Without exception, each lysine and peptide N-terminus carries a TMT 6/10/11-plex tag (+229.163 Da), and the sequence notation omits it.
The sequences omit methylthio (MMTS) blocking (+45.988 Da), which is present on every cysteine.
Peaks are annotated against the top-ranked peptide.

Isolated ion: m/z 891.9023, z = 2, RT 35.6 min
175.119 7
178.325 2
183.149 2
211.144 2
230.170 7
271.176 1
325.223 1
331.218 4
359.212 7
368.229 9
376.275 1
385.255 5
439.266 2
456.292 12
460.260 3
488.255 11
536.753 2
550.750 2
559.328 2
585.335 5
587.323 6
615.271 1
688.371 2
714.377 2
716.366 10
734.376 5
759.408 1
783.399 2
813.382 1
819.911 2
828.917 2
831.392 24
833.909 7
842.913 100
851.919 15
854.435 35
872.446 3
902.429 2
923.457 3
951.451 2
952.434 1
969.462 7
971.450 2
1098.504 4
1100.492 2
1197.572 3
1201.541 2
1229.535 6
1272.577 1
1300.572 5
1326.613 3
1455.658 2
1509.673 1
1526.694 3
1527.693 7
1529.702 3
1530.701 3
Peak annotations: precursor-98^2 842.91; y8-98 854.44; b5 831.39; y4 456.29; b2 488.26; b4 716.37; y3-17 368.23; y9-98 969.46; tag ion 230.17; b1 359.21; y1 175.12; b9-98 1229.54; b3 587.32; b10-98 1300.57; y3 385.26; y5 585.34; y10-98 1098.50; a1 331.22; y12-98 1326.61; a2 460.26; y11-98 1197.57; a3 559.33; b8-98 1100.49; internal PL-28 183.15; b7-98 971.45; y6 714.38; b6 902.43; a4 688.37; internal PL 211.14; y7-98 783.40; y4-17 439.27; b5-18 813.38; y2-17 271.18
Suggested sequence: EEVEDAS[+79.9663]EEAPLR (0.99)
Modifications: phosphorylation on S7
Calculated monoisotopic mass: 1781.7923 Da
Precursor error: -1.3 ppm
Explained intensity: 81%
Species: Mus musculus

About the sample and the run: The sample was prepared from Mus musculus. The sample: strain: C57BL/6J; material: quadriceps muscle; extract: TiO2 phosphopeptide enrichment (acetyl-lysine flow-through); sex: female; mixed groups: young, aged, aged + Corylin, pooled reference. For digestion, trypsin was used. Mass spectrometer used: Orbitrap Fusion Lumos.